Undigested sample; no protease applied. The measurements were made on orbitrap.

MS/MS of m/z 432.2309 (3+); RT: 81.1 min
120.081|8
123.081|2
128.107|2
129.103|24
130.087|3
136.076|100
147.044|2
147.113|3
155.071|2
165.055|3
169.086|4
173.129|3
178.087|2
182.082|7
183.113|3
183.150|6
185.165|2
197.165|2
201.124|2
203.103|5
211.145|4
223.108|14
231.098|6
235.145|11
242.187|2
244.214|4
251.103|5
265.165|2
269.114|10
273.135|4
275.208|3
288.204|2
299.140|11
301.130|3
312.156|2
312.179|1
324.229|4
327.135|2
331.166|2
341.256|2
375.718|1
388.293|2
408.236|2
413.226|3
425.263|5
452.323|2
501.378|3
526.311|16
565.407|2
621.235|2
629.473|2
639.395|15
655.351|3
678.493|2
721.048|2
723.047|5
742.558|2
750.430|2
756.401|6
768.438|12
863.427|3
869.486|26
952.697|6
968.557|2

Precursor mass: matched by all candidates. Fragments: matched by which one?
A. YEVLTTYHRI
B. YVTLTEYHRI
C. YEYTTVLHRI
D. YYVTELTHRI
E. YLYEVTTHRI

YYVTELTHRI, candidate D.

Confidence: high
Peak labels:
Y immonium 136.076
VT-CO internal 173.129
VT-H2O internal 183.113
VT internal 201.124
TE-CO internal 203.103
TE internal 231.098
y2 288.204
a2 299.140
b2 327.135
y6-H2O 2+ 375.718
y3-NH3 408.236
y3 425.263
y4 526.311
y5 639.395
y6-H2O 750.430
y6 768.438
y7 869.486
y8 968.557